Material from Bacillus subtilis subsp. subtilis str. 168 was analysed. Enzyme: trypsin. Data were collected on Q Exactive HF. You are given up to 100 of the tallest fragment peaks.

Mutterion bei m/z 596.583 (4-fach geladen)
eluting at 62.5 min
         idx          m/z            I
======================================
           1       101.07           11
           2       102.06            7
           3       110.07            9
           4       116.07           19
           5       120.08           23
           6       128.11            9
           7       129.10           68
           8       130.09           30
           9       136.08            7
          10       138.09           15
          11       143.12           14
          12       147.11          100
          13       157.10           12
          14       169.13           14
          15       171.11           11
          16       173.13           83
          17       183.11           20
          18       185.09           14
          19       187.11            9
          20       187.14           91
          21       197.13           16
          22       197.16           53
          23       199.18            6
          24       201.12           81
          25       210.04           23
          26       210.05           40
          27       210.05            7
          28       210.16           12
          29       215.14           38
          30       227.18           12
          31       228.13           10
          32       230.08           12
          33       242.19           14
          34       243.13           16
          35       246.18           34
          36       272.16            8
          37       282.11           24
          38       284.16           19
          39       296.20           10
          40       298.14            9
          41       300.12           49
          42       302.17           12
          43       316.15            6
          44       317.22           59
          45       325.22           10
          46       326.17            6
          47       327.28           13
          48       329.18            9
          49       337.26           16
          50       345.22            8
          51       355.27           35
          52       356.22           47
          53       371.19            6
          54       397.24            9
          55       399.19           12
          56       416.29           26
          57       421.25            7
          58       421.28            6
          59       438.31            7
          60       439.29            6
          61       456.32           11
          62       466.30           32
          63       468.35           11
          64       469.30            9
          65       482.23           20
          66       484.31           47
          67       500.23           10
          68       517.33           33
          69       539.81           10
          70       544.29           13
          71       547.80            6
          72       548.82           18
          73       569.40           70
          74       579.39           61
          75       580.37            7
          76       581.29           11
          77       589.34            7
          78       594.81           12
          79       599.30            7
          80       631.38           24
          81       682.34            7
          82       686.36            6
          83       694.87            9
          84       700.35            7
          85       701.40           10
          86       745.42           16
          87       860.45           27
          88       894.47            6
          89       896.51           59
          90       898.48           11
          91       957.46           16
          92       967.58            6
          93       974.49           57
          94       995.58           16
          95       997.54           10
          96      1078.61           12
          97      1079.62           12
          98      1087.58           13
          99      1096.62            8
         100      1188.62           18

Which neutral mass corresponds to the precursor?
M = (m/z − 1.00728) × 4 = 2382.303 Da.

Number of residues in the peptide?
It has 22 residues.

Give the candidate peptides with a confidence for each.
1. KLLEIPSDVTVTLNDNNTVAVK (99%)

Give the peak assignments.
147.11 = y1; 187.14 = int. TL-CO; 173.13 = int. VT-CO; 201.12 = int. VT; 129.10 = y1-H2O; 579.39 = b5-H2O; 896.51 = b8; 317.22 = y3; 974.49 = y9; 300.12 = int. PSD; 484.31 = b4; 356.22 = int. LLE; 215.14 = int. TL; 355.27 = b3; 246.18 = y2; 517.33 = y5; 466.30 = b4-H2O; 130.09 = y1-NH3; 860.45 = y8; 416.29 = y4; 282.11 = int. PSD-H2O; 631.38 = y6; 183.11 = int. VT-H2O; 284.16 = int. TVT-H2O; 548.82 = b10++; 1188.62 = y11; 197.13 = int. TL-H2O; 337.26 = b3-H2O; 243.13 = int. LE; 995.58 = b9; 745.42 = y7; 957.46 = y9-NH3; 185.09 = int. PS; 143.12 = int. VA-CO; 169.13 = b3-H2O++; 242.19 = b2; 1087.58 = y10; 544.29 = y10++; 327.28 = a3; 227.18 = int. LL; 399.19 = int. PSDV; 1079.62 = b10-H2O isotope; 1078.61 = b10-H2O; 302.17 = int. TVT; 230.08 = int. ND; 157.10 = int. PS-CO; 594.81 = y11++; 171.11 = int. VA; 456.32 = a4; 228.13 = int. LN; 539.81 = b10-H2O++; 500.23 = int. PSDVT; 298.14 = int. DVT-H2O; 694.87 = y13++; 329.18 = int. TLN; 469.30 = int. LLEI; 272.16 = int. TVA; 1096.62 = b10; 599.30 = int. PSDVTV; 580.37 = b5-NH3; 102.06 = Imm-E; 589.34 = b11-H2O++; 967.58 = a9; 686.36 = y13-NH3++; 199.18 = int. LL-CO; 316.15 = int. DVT